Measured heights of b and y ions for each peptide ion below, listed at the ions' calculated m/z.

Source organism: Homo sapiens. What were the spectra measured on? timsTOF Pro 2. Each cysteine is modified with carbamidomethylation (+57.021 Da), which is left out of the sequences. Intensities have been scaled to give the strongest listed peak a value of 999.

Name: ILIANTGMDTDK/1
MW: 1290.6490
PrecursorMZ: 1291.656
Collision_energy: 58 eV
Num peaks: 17
262.140 333 y2
340.259 693 b3
478.214 693 y4
525.340 999 b5
609.255 506 y5
626.387 133 b6
666.276 639 y6
683.409 280 b7
767.324 360 y7
814.449 160 b8
881.367 559 y8
929.476 306 b9
952.404 733 y9
1030.524 146 b10
1065.488 133 y10
1145.551 306 b11
1178.572 546 y11

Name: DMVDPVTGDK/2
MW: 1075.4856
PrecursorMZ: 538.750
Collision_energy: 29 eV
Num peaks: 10
247.075 240 b2
319.161 173 y3
346.143 320 b3
420.209 375 y4
461.170 131 b4
519.277 135 y5
616.330 670 y6
657.291 143 b6
731.357 999 y7
830.425 607 y8

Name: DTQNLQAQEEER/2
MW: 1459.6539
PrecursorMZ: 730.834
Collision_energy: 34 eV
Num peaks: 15
217.082 671 b2
304.162 371 y2
345.140 571 b3
433.204 642 y3
459.183 785 b4
562.247 642 y4
572.267 899 b5
690.305 285 y5
700.326 357 b6
761.342 999 y6
771.363 314 b7
889.401 771 y7
899.422 342 b8
1002.485 657 y8
1116.528 157 y9

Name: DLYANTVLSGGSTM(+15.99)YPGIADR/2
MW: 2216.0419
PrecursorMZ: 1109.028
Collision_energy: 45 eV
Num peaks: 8
361.183 442 y3
392.182 205 b3
463.219 237 b4
474.267 360 y4
531.289 500 y5
628.341 999 y6
791.405 549 y7
1126.520 401 y10

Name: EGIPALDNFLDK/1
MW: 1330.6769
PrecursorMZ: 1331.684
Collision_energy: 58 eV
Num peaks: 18
262.140 283 y2
300.155 792 b3
375.224 311 y3
397.208 999 b4
468.245 519 b5
522.292 349 y4
581.329 565 b6
636.335 565 y5
696.356 443 b7
751.362 386 y6
810.399 245 b8
864.446 481 y7
935.483 104 y8
957.468 189 b9
1032.536 396 y9
1070.552 415 b10
1185.579 122 b11
1202.642 396 y11

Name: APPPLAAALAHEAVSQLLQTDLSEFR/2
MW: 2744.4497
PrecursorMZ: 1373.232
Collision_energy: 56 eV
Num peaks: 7
322.187 813 y2
476.287 302 b5
538.262 232 y4
651.346 999 y5
689.398 743 b8
802.482 488 b9
873.519 232 b10

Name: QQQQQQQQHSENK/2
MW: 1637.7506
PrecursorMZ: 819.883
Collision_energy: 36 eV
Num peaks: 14
261.156 432 y2
385.183 641 b3
390.198 567 y3
477.230 999 y4
513.242 343 b4
614.289 432 y5
641.300 403 b5
742.348 149 y6
897.417 328 b7
998.465 149 y8
1025.476 328 b8
1126.524 149 y9
1162.535 581 b9
1254.582 149 y10

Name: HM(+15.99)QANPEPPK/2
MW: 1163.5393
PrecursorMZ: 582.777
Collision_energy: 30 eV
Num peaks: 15
244.166 429 y2
285.102 446 b2
341.218 999 y3
413.160 99 b3
470.261 182 y4
484.197 347 b4
567.314 182 y5
598.240 636 b5
681.357 173 y6
695.293 182 b6
752.394 198 y7
824.336 719 b7
880.452 537 y8
921.388 355 b8
1027.488 83 y9

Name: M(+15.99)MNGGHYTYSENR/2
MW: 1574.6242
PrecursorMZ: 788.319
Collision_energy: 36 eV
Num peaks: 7
279.083 508 b2
289.162 999 y2
505.237 473 y4
668.300 929 y5
769.348 964 y6
932.411 841 y7
1069.470 438 y8

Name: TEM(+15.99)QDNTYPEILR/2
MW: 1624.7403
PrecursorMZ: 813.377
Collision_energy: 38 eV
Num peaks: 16
231.098 161 b2
288.203 145 y2
378.133 180 b3
401.287 88 y3
506.192 168 b4
530.330 191 y4
621.218 168 b5
627.382 999 y5
735.261 96 b6
790.446 184 y6
836.309 88 b7
891.493 46 y7
999.372 92 b8
1005.536 134 y8
1120.563 42 y9
1248.622 38 y10

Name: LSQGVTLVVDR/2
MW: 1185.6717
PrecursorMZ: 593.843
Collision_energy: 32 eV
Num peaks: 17
201.123 65 b2
290.146 59 y2
329.182 53 b3
386.203 215 b4
389.214 211 y3
485.272 117 b5
488.283 393 y4
586.320 13 b6
601.367 483 y5
699.404 30 b7
702.414 999 y6
798.472 49 b8
801.483 236 y7
858.504 519 y8
897.540 13 b9
986.563 100 y9
1073.595 129 y10

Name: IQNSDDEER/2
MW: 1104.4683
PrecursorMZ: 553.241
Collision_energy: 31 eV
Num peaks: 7
304.162 488 y2
433.204 929 y3
548.231 674 y4
663.258 256 y5
750.290 999 y6
864.333 558 y7
992.392 604 y8